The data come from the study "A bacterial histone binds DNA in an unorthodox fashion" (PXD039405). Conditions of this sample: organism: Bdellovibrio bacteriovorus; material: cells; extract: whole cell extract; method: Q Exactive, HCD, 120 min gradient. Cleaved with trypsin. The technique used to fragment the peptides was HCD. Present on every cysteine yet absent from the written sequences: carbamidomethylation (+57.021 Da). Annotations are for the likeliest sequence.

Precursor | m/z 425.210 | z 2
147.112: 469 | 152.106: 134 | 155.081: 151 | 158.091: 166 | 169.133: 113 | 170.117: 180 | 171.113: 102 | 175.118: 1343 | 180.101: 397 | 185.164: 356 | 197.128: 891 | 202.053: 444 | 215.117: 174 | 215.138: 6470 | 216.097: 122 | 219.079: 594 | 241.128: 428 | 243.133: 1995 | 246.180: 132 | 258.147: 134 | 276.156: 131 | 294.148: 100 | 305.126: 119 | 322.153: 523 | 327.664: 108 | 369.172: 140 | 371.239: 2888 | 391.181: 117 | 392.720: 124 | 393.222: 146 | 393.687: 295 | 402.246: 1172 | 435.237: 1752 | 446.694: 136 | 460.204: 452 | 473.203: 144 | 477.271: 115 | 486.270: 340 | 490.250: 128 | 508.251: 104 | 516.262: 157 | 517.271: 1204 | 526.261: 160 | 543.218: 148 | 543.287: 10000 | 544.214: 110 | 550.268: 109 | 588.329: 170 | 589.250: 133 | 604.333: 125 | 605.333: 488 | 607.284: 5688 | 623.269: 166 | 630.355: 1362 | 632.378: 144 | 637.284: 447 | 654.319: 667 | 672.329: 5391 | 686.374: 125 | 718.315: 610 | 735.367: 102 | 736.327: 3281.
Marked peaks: 158.091 (y1-NH3); 175.118 (y1); 215.138 (a2); 243.133 (b2); 305.126 (y2-NH3); 322.153 (y2); 371.239 (y3-CH4SO); 435.237 (y3); 543.287 (y5-CH4SO); 550.268 (y4); 607.284 (y5); 672.329 (y6-CH4SO); 718.315 (y6-H2O); 736.327 (y6)
Putative peptide: LEGDLM(+15.99)R
Match confidence: 0.99
Intensity explained: 74%
Protein: Antigen 43 (flu, P39180)
Residues: 778-784
Residues the ladder does not order: none